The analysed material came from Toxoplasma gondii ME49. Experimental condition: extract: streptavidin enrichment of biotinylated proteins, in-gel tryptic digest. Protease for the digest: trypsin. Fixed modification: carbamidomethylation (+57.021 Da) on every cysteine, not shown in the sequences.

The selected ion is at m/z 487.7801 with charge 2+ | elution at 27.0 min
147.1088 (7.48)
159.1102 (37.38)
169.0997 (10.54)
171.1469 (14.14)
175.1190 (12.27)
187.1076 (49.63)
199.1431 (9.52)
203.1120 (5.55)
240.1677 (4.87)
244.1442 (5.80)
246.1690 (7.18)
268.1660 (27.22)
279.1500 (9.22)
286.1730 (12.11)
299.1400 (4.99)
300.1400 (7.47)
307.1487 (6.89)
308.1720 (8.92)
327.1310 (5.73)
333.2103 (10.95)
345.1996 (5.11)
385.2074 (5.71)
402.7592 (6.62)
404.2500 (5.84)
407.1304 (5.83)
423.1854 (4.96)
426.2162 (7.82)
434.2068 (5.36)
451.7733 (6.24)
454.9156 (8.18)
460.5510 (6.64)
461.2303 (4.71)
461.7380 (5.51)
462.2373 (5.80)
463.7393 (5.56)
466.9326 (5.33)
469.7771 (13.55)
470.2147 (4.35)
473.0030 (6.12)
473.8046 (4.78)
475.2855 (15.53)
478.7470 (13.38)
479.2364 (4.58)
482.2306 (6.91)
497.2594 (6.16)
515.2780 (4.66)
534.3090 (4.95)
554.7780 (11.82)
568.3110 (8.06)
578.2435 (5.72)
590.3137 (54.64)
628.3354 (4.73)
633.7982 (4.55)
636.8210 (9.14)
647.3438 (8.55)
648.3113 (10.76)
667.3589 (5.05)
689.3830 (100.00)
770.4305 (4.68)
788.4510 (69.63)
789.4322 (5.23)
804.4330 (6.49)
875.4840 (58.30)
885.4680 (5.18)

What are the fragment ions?
333.2103 → y3
404.2500 → y4
475.2855 → y5
590.3137 → y6
689.3830 → y7
788.4510 → y8
875.4840 → y9
187.1076 → b2
286.1730 → b3
169.0997 → b2-H2O
268.1660 → b3-H2O
159.1102 → a2
199.1431 → int. VV
385.2074 → int. VVDA

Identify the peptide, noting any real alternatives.
VSVVDAASVK
Confidence: 99%

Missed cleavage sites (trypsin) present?
Zero.

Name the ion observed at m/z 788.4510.
Peak m/z 788.4510 -> y8: the last 8 residues (VVDAASVK), charge 1+.

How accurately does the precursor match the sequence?
The deviation from the calculated m/z of 487.7795 is +1.3 ppm.

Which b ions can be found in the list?
b2 and b3.